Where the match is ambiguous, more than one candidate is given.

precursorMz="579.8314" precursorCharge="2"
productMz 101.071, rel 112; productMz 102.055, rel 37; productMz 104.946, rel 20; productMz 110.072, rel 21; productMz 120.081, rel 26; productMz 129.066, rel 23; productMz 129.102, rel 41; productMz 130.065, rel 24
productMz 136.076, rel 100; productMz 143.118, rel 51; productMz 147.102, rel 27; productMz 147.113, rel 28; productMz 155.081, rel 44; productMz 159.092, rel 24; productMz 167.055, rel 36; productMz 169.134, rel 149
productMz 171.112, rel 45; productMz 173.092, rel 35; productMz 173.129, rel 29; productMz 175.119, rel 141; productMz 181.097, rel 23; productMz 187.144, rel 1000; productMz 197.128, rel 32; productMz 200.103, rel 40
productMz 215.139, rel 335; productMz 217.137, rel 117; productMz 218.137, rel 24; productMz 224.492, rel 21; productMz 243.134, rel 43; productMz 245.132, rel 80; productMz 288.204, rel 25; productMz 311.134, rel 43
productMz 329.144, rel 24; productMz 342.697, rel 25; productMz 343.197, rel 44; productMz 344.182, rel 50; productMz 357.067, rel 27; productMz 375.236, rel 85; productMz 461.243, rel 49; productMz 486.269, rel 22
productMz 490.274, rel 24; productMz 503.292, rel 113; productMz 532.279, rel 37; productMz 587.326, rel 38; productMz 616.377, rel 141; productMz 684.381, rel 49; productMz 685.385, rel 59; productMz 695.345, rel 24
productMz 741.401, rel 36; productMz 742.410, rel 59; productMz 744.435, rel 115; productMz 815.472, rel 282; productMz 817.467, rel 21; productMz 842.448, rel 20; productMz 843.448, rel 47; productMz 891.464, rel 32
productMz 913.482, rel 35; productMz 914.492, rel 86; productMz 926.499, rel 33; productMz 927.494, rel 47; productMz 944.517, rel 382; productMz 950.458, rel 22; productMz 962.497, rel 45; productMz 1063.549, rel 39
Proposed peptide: TLEAQLQSLR
Probability: 99%
Error: +6.7 ppm
From protein: Uncharacterized protein (CHLRE_01g001100v5, A0A2K3E4N7)
Location: 345-354
Taxon: Chlamydomonas reinhardtii
Order not shown by the fragments: T1-L2
Labelled peaks:
productMz 101.071, rel 112, ion imm(Q); productMz 102.055, rel 37, ion imm(E); productMz 104.946, rel 20, ion unassigned; productMz 110.072, rel 21, ion unassigned; productMz 120.081, rel 26, ion unassigned; productMz 129.066, rel 23, ion unassigned; productMz 129.102, rel 41, ion unassigned; productMz 130.065, rel 24, ion unassigned
productMz 136.076, rel 100, ion unassigned; productMz 143.118, rel 51, ion unassigned; productMz 147.102, rel 27, ion unassigned; productMz 147.113, rel 28, ion unassigned; productMz 155.081, rel 44, ion unassigned; productMz 159.092, rel 24, ion unassigned; productMz 167.055, rel 36, ion unassigned; productMz 169.134, rel 149, ion unassigned
productMz 171.112, rel 45, ion unassigned; productMz 173.092, rel 35, ion unassigned; productMz 173.129, rel 29, ion unassigned; productMz 175.119, rel 141, ion y1; productMz 181.097, rel 23, ion unassigned; productMz 187.144, rel 1000, ion a2; productMz 197.128, rel 32, ion b2-18; productMz 200.103, rel 40, ion internal AQ
productMz 215.139, rel 335, ion b2; productMz 217.137, rel 117, ion unassigned; productMz 218.137, rel 24, ion unassigned; productMz 224.492, rel 21, ion unassigned; productMz 243.134, rel 43, ion internal LE; productMz 245.132, rel 80, ion unassigned; productMz 288.204, rel 25, ion y2; productMz 311.134, rel 43, ion internal EAQ-18
productMz 329.144, rel 24, ion internal EAQ; productMz 342.697, rel 25, ion unassigned; productMz 343.197, rel 44, ion unassigned; productMz 344.182, rel 50, ion b3; productMz 357.067, rel 27, ion unassigned; productMz 375.236, rel 85, ion y3; productMz 461.243, rel 49, ion unassigned; productMz 486.269, rel 22, ion y4-17
productMz 490.274, rel 24, ion unassigned; productMz 503.292, rel 113, ion y4; productMz 532.279, rel 37, ion unassigned; productMz 587.326, rel 38, ion unassigned; productMz 616.377, rel 141, ion y5; productMz 684.381, rel 49, ion unassigned; productMz 685.385, rel 59, ion unassigned; productMz 695.345, rel 24, ion unassigned
productMz 741.401, rel 36, ion unassigned; productMz 742.410, rel 59, ion unassigned; productMz 744.435, rel 115, ion y6; productMz 815.472, rel 282, ion y7; productMz 817.467, rel 21, ion unassigned; productMz 842.448, rel 20, ion unassigned; productMz 843.448, rel 47, ion unassigned; productMz 891.464, rel 32, ion unassigned
productMz 913.482, rel 35, ion unassigned; productMz 914.492, rel 86, ion unassigned; productMz 926.499, rel 33, ion y8-18; productMz 927.494, rel 47, ion y8-17; productMz 944.517, rel 382, ion y8; productMz 950.458, rel 22, ion unassigned; productMz 962.497, rel 45, ion unassigned; productMz 1063.549, rel 39, ion unassigned
Apparently also in the isolation window: LMATGPPPFAR, charge 2, m/z 579.31; its peaks: b2 (245.13); y4 (490.27); y5 (587.33); y6 (684.38); y7 (741.40); y8 (842.45)

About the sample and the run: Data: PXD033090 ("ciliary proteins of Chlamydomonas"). Source organism: Chlamydomonas reinhardtii. Conditions of this sample: strain: 21gr (CC-1690, mt+); genotype: wild type; material: cilia. Protease used: trypsin. Instrument: Q Exactive HF; fragmentation: HCD.